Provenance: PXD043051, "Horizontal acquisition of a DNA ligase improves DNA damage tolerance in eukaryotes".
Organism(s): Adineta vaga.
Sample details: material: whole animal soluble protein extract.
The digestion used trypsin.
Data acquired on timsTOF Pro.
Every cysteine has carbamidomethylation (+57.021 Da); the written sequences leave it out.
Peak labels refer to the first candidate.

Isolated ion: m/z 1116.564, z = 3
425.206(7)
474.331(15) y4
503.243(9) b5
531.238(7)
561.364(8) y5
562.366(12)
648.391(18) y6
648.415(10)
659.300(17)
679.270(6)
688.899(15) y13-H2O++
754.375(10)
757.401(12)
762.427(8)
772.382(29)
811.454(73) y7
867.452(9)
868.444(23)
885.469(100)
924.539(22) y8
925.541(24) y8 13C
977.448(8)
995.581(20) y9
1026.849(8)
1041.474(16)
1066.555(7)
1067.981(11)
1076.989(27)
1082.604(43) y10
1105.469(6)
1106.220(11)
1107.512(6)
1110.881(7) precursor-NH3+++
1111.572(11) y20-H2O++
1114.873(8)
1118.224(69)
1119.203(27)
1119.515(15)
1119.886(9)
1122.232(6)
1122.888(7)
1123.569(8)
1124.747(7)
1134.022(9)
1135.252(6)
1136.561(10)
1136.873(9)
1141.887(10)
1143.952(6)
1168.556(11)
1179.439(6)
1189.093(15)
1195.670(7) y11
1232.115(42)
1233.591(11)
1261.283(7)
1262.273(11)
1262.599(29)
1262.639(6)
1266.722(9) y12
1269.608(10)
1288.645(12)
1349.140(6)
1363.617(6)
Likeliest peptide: LQSSSELISYQNNVDFQQALSAIYSSLLTK - probable, 90%
Modified residues: none
Chemical formula: C148H235N37O51
Monoisotopic mass: 3346.6933 Da
Explained intensity: 28%
Order taken from the database: L1-S5, E6-Q18, L27-K30